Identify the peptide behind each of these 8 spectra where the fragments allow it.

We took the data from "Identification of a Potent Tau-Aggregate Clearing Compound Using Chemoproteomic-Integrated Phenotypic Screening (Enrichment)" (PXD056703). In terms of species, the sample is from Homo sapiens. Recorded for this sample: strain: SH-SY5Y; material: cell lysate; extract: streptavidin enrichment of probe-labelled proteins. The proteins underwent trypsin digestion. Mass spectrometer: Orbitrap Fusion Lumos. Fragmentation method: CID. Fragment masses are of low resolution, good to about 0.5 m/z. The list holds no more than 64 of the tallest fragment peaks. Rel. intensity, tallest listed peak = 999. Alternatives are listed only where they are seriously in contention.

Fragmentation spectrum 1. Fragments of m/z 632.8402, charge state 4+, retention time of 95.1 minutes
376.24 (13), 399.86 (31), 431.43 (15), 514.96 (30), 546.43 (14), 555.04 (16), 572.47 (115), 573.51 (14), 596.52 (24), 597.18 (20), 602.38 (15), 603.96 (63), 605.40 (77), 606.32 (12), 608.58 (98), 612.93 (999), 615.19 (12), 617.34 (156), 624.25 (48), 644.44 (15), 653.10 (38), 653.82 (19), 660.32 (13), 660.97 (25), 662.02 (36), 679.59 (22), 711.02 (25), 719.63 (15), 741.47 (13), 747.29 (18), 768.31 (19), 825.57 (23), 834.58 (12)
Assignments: 603.96 -> y8++; 605.40 -> b11++; 662.02 -> b12++ +L
Proposed sequence: IITHPNFNGNTLDNDIM[Oxidation]LIK[TMT6plex] [90%]
Formula: C109[13C]4H183N28[15N]O34S | Precursor mass error: +0.4 ppm | Explained intensity: 9% | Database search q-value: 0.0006

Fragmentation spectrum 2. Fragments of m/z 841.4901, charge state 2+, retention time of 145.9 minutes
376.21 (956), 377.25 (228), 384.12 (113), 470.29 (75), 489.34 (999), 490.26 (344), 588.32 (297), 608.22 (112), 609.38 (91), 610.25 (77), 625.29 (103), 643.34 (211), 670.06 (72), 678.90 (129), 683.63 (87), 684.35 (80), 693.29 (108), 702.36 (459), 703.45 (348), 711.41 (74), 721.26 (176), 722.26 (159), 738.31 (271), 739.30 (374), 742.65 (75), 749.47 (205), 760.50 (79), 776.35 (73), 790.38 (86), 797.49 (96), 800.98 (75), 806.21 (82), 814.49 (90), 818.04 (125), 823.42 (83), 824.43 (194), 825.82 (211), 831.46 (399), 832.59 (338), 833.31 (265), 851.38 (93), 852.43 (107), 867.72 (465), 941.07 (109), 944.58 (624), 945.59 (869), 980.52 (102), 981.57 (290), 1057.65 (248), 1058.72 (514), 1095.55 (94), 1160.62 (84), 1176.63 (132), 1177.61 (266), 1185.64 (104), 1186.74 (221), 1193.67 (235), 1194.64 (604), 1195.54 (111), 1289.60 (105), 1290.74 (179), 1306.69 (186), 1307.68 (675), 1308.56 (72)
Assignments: 376.21 -> y1 +K[TMT6plex]; 489.34 -> y2 +I; 588.32 -> y3 +V; 702.36 -> y4 +N; 831.46 -> y5 +E; 944.58 -> y6 +L; 1057.65 -> y7 +I; 1185.64 -> y8 +Q; 384.12 -> b3 +YYG; 625.29 -> b5 +LQ; 738.31 -> b6 +I; 851.38 -> b7 +L; 980.52 -> b8 +E; 1193.67 -> b10 +NV; 1306.69 -> b11 +I; 684.35 -> y4-H2O; 608.22 -> b5-NH3; 721.26 -> b6-NH3; 1176.63 -> b10-NH3; 1289.60 -> b11-NH3; 823.42 -> a7; 377.25 -> y1 isotope; 490.26 -> y2 isotope
Proposed sequence: YYGLQILENVIK[TMT6plex] [99%]
Formula: C77[13C]4H129N16[15N]O21 | Precursor mass error: +0.2 ppm | Explained intensity: 43% | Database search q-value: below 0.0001

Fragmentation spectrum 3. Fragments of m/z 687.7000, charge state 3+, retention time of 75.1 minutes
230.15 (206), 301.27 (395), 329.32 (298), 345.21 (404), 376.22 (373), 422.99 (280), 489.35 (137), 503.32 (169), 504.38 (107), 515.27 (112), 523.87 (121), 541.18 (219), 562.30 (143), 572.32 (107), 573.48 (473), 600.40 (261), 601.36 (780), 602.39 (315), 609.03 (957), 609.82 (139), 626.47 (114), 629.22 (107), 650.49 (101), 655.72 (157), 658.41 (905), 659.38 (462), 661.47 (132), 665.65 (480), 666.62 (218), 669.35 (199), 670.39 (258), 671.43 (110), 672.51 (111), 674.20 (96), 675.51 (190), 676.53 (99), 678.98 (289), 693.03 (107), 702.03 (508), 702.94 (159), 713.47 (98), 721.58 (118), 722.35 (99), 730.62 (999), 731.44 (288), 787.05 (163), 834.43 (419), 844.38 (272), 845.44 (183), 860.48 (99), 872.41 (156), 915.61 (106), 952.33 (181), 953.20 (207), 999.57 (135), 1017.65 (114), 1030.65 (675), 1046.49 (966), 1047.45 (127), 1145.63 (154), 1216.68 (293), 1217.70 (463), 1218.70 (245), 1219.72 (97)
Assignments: 376.22 -> y1 +K[TMT6plex]; 601.36 -> y3 +PQ; 301.27 -> y3++; 658.41 -> y4 +G; 844.38 -> y5 +W; 915.61 -> y6 +A; 572.32 -> y8++ +EV; 629.22 -> b4; 1046.49 -> b9; 523.87 -> b9++; 1145.63 -> b10 +V; 573.48 -> b10++; 1216.68 -> b11 +A; 609.03 -> b11++; 702.03 -> b12++ +W; 730.62 -> b13++ +G; 693.03 -> b12-H2O++; 721.58 -> b13-H2O++; 602.39 -> y3 isotope; 659.38 -> y4 isotope; 845.44 -> y5 isotope; 1047.45 -> b9 isotope
Proposed sequence: [TMT6plex]-GVQDSGGSEVAWGPQK[TMT6plex] selected as M+1 [99%]
Formula: C84[13C]8H144N22[15N]2O29 | Explained intensity: 51% | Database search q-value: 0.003

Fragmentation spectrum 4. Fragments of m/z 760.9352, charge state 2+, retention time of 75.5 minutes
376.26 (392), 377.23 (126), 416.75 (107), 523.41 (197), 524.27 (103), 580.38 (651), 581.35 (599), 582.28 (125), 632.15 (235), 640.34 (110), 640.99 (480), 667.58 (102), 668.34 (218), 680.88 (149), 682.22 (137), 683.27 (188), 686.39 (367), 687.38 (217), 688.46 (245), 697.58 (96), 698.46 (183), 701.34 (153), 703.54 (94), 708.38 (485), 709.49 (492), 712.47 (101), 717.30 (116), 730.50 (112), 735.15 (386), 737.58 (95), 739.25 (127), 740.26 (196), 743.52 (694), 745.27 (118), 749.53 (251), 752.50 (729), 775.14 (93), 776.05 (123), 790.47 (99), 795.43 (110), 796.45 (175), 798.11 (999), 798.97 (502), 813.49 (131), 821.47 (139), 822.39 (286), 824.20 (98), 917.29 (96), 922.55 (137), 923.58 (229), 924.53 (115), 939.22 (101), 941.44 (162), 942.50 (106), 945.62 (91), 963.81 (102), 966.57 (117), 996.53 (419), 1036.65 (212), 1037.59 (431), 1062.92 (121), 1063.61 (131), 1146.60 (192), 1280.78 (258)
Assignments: 376.26 -> y1 +K[TMT6plex]; 523.41 -> y2 +F; 580.38 -> y3 +G; 708.38 -> y4 +Q; 821.47 -> y5 +L; 922.55 -> y6 +T; 1036.65 -> y7 +N; 640.34 -> y10++ +SGV; 813.49 -> b8; 941.44 -> b9 +Q; 683.27 -> b7-NH3; 795.43 -> b8-H2O; 796.45 -> b8-NH3; 923.58 -> b9-H2O; 377.23 -> y1 isotope; 942.50 -> b9 isotope
Proposed sequence: LQSGVNTLQGFK[TMT6plex] [99%]
Formula: C65[13C]4H114N17[15N]O20 | Precursor mass error: -0.2 ppm | Explained intensity: 24% | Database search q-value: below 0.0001

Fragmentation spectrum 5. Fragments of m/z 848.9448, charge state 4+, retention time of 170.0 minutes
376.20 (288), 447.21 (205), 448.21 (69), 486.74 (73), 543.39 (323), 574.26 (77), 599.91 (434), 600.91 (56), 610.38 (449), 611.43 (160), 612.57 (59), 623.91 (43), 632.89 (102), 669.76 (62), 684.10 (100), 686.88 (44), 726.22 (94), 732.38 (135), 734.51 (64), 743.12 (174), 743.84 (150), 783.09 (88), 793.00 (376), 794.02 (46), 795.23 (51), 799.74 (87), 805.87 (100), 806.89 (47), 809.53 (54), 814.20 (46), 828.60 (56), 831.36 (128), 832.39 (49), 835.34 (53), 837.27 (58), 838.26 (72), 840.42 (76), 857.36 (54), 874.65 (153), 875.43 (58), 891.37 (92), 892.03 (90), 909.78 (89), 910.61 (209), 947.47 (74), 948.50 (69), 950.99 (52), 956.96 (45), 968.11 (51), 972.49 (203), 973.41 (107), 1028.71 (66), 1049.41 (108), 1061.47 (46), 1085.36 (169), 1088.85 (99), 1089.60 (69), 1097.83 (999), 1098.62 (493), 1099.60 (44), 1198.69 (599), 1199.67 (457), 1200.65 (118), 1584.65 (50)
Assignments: 376.20 -> y1 +K[TMT6plex]; 447.21 -> y2 +A; 610.38 -> y3 +Y; 743.12 -> y11++; 891.37 -> y14++ +PLS; 1049.41 -> y17++ +PMS; 1097.83 -> y18++ +P; 574.26 -> b3 +[TMT6plex]-GWT; 857.36 -> b6 +PSV; 972.49 -> b7 +D; 543.39 -> b8++ +L; 1198.69 -> b9 +L; 599.91 -> b9++; 805.87 -> b13++; 1085.36 -> b18++ or b8; 448.21 -> y2 isotope; 611.43 -> y3 isotope; 973.41 -> b7 isotope; 1199.67 -> b9 isotope
Proposed sequence: [TMT6plex]-GWTPSVDLLPPMSPLSFDPASEEVYAK[TMT6plex] selected as M+1 [99%]
Formula: C151[13C]8H241N31[15N]2O46S | Explained intensity: 55% | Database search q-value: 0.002

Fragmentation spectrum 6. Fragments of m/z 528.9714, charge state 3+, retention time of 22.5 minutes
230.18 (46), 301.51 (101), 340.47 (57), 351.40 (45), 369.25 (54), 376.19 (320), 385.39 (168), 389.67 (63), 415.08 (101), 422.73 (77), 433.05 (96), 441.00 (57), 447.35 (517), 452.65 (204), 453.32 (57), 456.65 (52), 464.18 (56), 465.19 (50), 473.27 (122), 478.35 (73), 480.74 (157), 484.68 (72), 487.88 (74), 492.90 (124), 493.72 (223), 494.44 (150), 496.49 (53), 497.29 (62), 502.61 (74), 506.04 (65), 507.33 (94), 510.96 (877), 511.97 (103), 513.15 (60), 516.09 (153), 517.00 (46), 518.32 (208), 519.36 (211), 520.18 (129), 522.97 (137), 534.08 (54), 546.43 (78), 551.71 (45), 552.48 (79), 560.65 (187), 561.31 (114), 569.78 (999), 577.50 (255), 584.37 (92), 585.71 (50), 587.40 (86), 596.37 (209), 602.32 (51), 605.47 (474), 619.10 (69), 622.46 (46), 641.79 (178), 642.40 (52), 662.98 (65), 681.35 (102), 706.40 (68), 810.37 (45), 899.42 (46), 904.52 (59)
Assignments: 376.19 -> y1 +K[TMT6plex]; 447.35 -> y2 +A; 518.32 -> y3 +A; 681.35 -> y4 +Y; 810.37 -> y5 +E; 546.43 -> b3 +K[TMT6plex]TS; 904.52 -> b6 +TQE; 452.65 -> b6++; 569.78 -> b8++ +YA; 605.47 -> b9++ +A; 596.37 -> b9-H2O++; 522.97 -> prec-H2O+++
Proposed sequence: K[TMT6plex]TSTQEYAAK[TMT6plex] [75%] / [TMT6plex]-KTSTQEYAAK[TMT6plex] [15%]
The doubt is over which residue is modified.

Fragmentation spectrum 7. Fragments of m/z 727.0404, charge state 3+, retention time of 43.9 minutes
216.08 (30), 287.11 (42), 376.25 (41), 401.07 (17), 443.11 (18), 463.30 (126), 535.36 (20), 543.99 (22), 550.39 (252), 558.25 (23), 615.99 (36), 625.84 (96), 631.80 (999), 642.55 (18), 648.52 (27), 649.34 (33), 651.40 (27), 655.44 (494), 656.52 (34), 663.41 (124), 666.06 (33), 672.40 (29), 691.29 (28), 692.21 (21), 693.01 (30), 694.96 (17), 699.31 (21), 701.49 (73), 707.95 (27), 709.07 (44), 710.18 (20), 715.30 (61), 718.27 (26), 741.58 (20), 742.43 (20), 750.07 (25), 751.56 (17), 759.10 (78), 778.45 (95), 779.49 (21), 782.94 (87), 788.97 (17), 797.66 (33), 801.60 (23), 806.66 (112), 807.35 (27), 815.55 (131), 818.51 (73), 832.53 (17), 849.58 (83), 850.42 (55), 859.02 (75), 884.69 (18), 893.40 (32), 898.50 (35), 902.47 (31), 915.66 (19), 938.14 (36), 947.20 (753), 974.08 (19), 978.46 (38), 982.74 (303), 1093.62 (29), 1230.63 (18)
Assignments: 376.25 -> y1 +K[TMT6plex]; 463.30 -> y2 +S; 550.39 -> y3 +S; 663.41 -> y4 +L; 778.45 -> y5 +D; 849.58 -> y6 +A; 978.46 -> y7 +E; 1093.62 -> y8 +D; 782.94 -> y10++ +NK[TMT6plex]; 818.51 -> y11++ +A; 898.50 -> y12++ +C[Carbamidomethyl]; 947.20 -> y13++ +P; 631.80 -> y13+++; 982.74 -> y14++ +A; 655.44 -> y14+++; 216.08 -> b2 +SQ; 287.11 -> b3 +A; 543.99 -> b8++; 701.49 -> b11++ +DEA; 815.55 -> b13++ +DL; 859.02 -> b14++ +S; 902.47 -> b15++ +S; 625.84 -> y13-H2O+++; 806.66 -> b13-H2O++; 893.40 -> b15-H2O++; 779.49 -> y5 isotope; 850.42 -> y6 isotope
Proposed sequence: SQAPC[Carbamidomethyl]ANK[TMT6plex]DEADLSSK[TMT6plex] [99%]
Formula: C84[13C]8H153N23[15N]2O33S | Precursor mass error: +0.1 ppm | Explained intensity: 81% | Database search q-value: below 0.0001

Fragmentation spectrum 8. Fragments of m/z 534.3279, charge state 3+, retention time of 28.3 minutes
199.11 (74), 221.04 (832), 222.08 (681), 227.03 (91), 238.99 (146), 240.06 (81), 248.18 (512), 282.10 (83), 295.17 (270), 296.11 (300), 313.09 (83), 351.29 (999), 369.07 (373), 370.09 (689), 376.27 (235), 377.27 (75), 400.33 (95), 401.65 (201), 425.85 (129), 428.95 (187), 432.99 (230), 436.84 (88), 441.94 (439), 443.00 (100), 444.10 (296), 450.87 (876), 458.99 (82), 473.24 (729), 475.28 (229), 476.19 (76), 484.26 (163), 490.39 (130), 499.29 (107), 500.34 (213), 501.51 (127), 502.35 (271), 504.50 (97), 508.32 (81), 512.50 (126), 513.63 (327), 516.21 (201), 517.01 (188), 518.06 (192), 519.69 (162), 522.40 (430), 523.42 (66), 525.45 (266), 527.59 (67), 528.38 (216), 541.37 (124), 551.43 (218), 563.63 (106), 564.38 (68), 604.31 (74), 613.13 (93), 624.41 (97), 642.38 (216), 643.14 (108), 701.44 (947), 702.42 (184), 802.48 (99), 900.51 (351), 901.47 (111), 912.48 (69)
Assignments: 376.27 -> y1 +K[TMT6plex]; 475.28 -> y2 +V; 701.44 -> y4 +PE; 351.29 -> y4++; 802.48 -> y5 +T; 401.65 -> y5++; 551.43 -> y8++ +PTT; 500.34 -> b3 +AAK[TMT6plex]; 400.33 -> b6++ +PTT; 900.51 -> b7 +T; 450.87 -> b7++; 499.29 -> b8++ +P; 441.94 -> b7-H2O++; 490.39 -> b8-H2O++; 528.38 -> prec-H2O+++; 377.27 -> y1 isotope; 476.19 -> y2 isotope; 702.42 -> y4 isotope; 901.47 -> b7 isotope
Proposed sequence: AAK[TMT6plex]PTTTPEVK[TMT6plex] [99%]
Formula: C66[13C]8H127N15[15N]2O21 | Precursor mass error: +1.1 ppm | Explained intensity: 37% | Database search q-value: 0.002